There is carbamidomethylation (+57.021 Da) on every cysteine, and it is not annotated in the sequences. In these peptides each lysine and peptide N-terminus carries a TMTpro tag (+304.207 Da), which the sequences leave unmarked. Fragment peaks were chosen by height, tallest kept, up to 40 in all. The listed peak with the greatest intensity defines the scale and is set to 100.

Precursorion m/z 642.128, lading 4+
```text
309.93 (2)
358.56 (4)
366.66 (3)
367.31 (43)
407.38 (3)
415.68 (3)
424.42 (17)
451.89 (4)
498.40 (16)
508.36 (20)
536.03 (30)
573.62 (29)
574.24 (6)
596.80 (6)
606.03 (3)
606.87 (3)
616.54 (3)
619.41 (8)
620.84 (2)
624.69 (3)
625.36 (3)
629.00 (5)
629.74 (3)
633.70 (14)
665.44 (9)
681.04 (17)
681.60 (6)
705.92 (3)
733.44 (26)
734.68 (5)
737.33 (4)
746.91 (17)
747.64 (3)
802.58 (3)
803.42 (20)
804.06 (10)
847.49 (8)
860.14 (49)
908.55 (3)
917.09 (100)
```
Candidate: SAGKYDVYLINPQGK, 0.90
Modifications: only the fixed ones
Calculated mass: 2564.4784 Da
Matched intensity: 60%
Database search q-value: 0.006
From protein: Methyl-CpG-binding protein 2 (Mecp2, Q9Z2D6)
Location: 116-130
Measured neutral mass: 2564.483 Da
Ion assignments: y2 (508.36), y4 (733.44), y4++ (367.31), y5 (847.49), y5++ (424.42), b7++ (665.44), b8++ (746.91), b9++ (803.42), b10++ (860.14), b11++ (917.09)

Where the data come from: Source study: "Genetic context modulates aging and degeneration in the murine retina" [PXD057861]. Sample source (organism): Mus musculus. Sample details: material: retina; mixed conditions: nine mouse strains at 4, 12 and 18 months, both sexes, plus pooled carrier channel. The sample was digested using trypsin. For these measurements the instrument was Orbitrap Eclipse and fragmentation was done by CID. Fragment tolerance: 0.5 m/z.